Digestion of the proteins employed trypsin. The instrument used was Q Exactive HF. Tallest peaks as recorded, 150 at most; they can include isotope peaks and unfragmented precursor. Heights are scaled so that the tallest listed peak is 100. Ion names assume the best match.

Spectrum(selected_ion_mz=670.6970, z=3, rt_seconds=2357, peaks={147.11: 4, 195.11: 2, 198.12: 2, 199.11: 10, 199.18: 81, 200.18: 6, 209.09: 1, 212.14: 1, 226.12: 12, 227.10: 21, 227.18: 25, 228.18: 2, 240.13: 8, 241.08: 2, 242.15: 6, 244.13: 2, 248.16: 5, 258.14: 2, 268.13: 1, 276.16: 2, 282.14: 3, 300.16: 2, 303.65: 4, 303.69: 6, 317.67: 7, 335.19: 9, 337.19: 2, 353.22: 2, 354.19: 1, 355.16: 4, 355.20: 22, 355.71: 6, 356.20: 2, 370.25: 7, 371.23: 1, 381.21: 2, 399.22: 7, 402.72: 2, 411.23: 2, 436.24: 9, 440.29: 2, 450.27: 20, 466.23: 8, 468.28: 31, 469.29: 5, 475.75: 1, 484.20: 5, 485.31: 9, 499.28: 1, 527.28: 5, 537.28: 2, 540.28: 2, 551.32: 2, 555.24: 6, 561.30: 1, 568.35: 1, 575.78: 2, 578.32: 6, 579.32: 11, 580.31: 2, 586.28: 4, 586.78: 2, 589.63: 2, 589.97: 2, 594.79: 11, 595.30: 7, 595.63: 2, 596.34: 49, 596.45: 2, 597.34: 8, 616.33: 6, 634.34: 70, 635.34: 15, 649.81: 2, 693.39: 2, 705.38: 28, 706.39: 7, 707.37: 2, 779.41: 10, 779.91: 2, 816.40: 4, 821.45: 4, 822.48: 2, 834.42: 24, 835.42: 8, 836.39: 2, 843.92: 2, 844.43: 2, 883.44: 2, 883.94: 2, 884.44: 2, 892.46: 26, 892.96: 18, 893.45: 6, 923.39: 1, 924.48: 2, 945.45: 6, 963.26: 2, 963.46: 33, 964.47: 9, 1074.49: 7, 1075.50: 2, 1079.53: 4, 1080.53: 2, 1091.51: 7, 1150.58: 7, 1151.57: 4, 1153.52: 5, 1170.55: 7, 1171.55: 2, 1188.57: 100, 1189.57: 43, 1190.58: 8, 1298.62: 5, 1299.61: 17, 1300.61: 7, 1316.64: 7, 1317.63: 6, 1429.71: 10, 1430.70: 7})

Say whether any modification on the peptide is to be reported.
None.

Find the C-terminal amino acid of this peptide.
Lysine, written K.

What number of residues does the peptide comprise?
18 residues long.

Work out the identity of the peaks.
y1	147.11
int. QP-CO	198.12
int. PT	199.11
a2	199.18
a2 isotope	200.18
int. PE-H2O	209.09
int. QP	226.12
int. PE	227.10
b2	227.18
b2 isotope	228.18
int. EK-H2O	240.13
int. LQ	242.15
y2	248.16
int. EK	258.14
int. PTT-H2O	282.14
int. PTT	300.16
y6 2+	317.67
y3	335.19
int. PEK-H2O	337.19
int. EKL-H2O	353.22
int. PQE	355.16
int. PEK	355.20
int. PEK isotope	356.20
int. KLQ	370.25
int. EKL	371.23
y4	436.24
int. LPEK	468.28
int. LPEK isotope	469.29
int. PQEE	484.20
y5	537.28
int. PQEEA	555.24
y11-NH3 2+	586.28
y11-NH3 2+ isotope	586.78
y11 2+	594.79
int. PEKLQ	596.34
int. PEKLQ isotope	597.34
y6-H2O	616.33
y6	634.34
y6 isotope	635.34
y12-H2O 2+	649.81
int. PEKLQP	693.39
y7	705.38
y7 isotope	706.39
y14 2+	779.41
y14 2+ isotope	779.91
y8-H2O	816.40
y8	834.42
y8 isotope	835.42
y15 2+	843.92
y15 2+ isotope	844.43
y16-H2O 2+	883.44
y16-H2O 2+ isotope	883.94
y16-H2O 2+ 2nd isotope	884.44
y16 2+	892.46
y16 2+ isotope	892.96
y9-H2O	945.45
y9	963.46
y9 isotope	964.47
y10-NH3	1074.49
y10-NH3 isotope	1075.50
y10	1091.51
y11-H2O	1170.55
y11-H2O isotope	1171.55
y11	1188.57
y11 isotope	1189.57
y11 2nd isotope	1190.58
y12-H2O	1298.62
y12-NH3	1299.61
y12-NH3 isotope	1300.61
y12	1316.64
y13	1429.71

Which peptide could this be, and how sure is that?
#1 ILPEKLQPQEEAPTTSTK	99%

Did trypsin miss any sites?
Count: 1. Location: after K5.